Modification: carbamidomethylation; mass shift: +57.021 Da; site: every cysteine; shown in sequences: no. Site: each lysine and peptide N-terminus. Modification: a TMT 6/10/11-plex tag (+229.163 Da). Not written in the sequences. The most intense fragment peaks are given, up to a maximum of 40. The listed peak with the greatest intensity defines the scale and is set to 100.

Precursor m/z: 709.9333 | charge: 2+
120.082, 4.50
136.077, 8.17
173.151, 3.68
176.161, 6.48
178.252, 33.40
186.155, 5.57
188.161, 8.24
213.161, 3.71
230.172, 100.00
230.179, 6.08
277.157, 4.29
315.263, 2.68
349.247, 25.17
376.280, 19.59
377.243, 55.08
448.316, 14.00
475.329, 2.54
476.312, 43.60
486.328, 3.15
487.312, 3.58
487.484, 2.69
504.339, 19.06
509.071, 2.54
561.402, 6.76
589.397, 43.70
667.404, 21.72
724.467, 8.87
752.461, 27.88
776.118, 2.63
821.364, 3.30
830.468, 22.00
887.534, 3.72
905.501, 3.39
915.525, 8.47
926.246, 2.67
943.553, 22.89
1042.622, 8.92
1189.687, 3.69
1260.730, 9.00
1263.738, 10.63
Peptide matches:
* FVLYYQK [99%]
Mods: only the fixed ones | Molecular formula: C65[13C]8H109N11[15N]2O15 | Intensity explained: 81% | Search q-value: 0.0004 | From protein: Chromosome segregation ATPase-like protein (Dhaf_2035, B8FRF7) | Location: 1225-1231 | Protein's organism: Desulfitobacterium hafniense | Order taken from the database: none
Assignments: 120.08 Imm-F | 136.08 Imm-Y | 213.16 int VL | 230.17 cleaved tag | 277.16 int LY | 349.25 a1+ | 376.28 y1+ | 377.24 b1+ | 448.32 a2+ | 476.31 b2+ | 486.33 y2-H2O+ | 487.31 y2-NH3+ | 504.34 y2+ | 561.40 a3+ | 589.40 b3+ | 667.40 y3+ | 724.47 a4+ | 752.46 b4+ | 830.47 y4+ | 887.53 a5+ | 915.53 b5+ | 943.55 y5+ | 1042.62 y6+

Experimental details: The origin of the sample is Desulfitobacterium hafniense DCB-2. Conditions of this sample: strain: DCB-2; material: cells; extract: OFF-Gel peptide fraction; fraction: 12. Proteins were digested with trypsin. Spectra from Orbitrap Fusion Lumos, fragmentation method HCD.